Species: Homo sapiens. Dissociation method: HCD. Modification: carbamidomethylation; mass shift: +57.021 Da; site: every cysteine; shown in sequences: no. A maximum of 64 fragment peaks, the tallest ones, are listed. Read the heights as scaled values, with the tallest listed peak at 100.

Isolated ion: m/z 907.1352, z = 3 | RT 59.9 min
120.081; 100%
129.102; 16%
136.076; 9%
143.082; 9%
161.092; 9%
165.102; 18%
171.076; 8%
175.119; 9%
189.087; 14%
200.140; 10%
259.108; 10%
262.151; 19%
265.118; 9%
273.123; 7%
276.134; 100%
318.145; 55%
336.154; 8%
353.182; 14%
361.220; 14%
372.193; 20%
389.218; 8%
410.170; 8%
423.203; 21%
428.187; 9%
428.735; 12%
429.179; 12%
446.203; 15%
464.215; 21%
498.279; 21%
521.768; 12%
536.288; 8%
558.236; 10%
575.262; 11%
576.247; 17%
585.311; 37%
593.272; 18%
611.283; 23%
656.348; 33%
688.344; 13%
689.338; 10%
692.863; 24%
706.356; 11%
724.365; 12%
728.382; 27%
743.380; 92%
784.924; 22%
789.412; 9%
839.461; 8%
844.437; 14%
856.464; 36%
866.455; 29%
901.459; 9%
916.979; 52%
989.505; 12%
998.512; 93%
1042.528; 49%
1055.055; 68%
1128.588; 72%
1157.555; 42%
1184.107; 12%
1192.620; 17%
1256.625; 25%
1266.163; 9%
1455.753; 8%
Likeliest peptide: STFQFLYTYIAKVDGEISASHVSR, probability 90%
PTMs: none
Precursor error: +6.8 ppm
Backbone bonds with an ion: 21 of 23
Protein: Ropporin-1A (ROPN1, Q9HAT0)
Position in protein: 159-182
Interpreted peaks: 175.119 y1 +R | 262.151 y2 +S | 361.220 y3 +V | 498.279 y4 +H | 585.311 y5 +S | 656.348 y6 +A | 743.380 y7 +S | 372.193 y7(2+) | 856.464 y8 +I | 428.735 y8(2+) | 1042.528 y10 +GE | 521.768 y10(2+) | 1157.555 y11 +D | 1256.625 y12 +V | 692.863 y13(2+) +K | 1455.753 y14 +A | 728.382 y14(2+) | 784.924 y15(2+) +I | 866.455 y16(2+) +Y | 916.979 y17(2+) +T | 998.512 y18(2+) +Y | 1055.055 y19(2+) +L | 1128.588 y20(2+) +F | 1192.620 y21(2+) +Q | 844.437 y22(3+) +F | 189.087 b2 +ST | 336.154 b3 +F | 464.215 b4 +Q | 611.283 b5 +F | 724.365 b6 +L | 989.505 y18-18(2+) | 1184.107 y21-17(2+) | 171.076 b2-18 | 318.145 b3-18 | 446.203 b4-18 | 593.272 b5-18 | 706.356 b6-18 | 161.092 a2 | 901.459 parent-17(3+) | 200.140 internal AK | 265.118 internal YT | 276.134 internal FQ | 389.218 internal QFL | 423.203 internal FQF | 536.288 internal FQFL | 120.081 imm F | 136.076 imm Y